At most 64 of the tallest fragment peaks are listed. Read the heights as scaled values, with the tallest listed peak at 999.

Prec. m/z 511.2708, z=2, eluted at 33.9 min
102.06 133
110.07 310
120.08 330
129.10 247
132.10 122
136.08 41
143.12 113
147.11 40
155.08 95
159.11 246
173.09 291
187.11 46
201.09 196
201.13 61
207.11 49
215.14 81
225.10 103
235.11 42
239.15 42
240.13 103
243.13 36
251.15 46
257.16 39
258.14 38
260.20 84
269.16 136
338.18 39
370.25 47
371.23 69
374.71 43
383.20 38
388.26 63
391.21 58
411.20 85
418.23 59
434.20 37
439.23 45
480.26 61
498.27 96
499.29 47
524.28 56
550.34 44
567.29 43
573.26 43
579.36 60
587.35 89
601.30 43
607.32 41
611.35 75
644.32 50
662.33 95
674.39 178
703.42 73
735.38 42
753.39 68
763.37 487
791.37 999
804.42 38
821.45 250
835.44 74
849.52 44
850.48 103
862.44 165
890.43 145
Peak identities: y1 132.10; y2 260.20; y3 388.26; y5 587.35; y6 674.39; y7 821.45; b2 201.09; b8 890.43; y3-H2O 370.25; y3-NH3 371.23; y4-NH3 499.29; y7-NH3 804.42; a2 173.09; a8 862.44; int. FSAQ 434.20; immonium E 102.06; immonium F 120.08
Sequence: AEFSAQQKL (prob. 0.99)
Modified residues: none
Monoisotopic mass: 1020.5240 Da
Precursor mass error: +3.0 ppm
Explained intensity: 32%
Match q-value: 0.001
Protein: Fas-binding factor 1 (FBF1, Q8TES7)
Organism: Homo sapiens
Measured neutral mass: 1020.527 Da
Probable co-eluting peptide: SVSHITQHL [z=2] - b2 187.11; y2 269.16; b4 411.20; y4 498.27; b5 524.28; y5 611.35; b7 753.39; y7 835.44

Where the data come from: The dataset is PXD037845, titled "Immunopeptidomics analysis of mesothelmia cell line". The sample was obtained from Homo sapiens. The peptides were analyzed without enzymatic digestion. The mass spectrometer was Orbitrap Fusion.